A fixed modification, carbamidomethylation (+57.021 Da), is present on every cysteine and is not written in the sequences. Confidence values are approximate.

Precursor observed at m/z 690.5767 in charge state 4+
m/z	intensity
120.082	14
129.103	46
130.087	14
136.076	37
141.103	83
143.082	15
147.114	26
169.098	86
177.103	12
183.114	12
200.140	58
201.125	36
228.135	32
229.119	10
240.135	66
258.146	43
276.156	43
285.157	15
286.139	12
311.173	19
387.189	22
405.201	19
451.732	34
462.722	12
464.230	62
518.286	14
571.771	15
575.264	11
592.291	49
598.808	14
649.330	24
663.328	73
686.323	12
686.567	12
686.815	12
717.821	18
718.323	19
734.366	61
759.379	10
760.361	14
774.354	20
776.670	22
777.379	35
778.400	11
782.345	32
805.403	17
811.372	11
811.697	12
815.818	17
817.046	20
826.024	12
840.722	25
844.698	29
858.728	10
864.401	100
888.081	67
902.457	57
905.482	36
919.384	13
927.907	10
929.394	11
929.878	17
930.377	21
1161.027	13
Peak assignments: y1 (147.114) | y2 (276.156) | y3 (405.201) | y4 (518.286) | y5 (649.330) | y6 (777.379) | y7 (905.482) | y9++ (598.808) | y10++ (663.328) | y18++ (1161.027) | y18+++ (774.354) | y19+++ (817.046) | y20+++ (840.722) | y21+++ (864.401) | y22+++ (888.081) | b2 (169.098) | b3 (240.135) | b4 (311.173) | b11++ (571.771) | b13++ (717.821) | b14++ (782.345) | b16++ (927.907) | y1-H2O (129.103) | y1-NH3 (130.087) | y2-H2O (258.146) | y3-H2O (387.189) | y6-H2O (759.379) | y6-NH3 (760.361) | b16-NH3++ (919.384) | a2 (141.103) | precursor-NH3++++ (686.323) | internal AA (143.082) | immonium Y (136.076) | precursor-NH3++++ iso1 (686.567) | precursor-NH3++++ iso2 (686.815) | b13++ iso1 (718.323)
Leading candidate: PAAAQGMTREEYEEYQKQMIEEK [confident]
Mass error: +7.2 ppm
Bond coverage: 15 of 22
Source protein: Complexin-4 (CPLX4, Q7Z7G2)
Taxon: Homo sapiens
Observed mass: 2758.278 Da
Order not shown by the fragments: G6-E11, Y12-E13, Y15-Q16

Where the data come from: The biological source of the sample is Homo sapiens. Method used for fragmentation: HCD.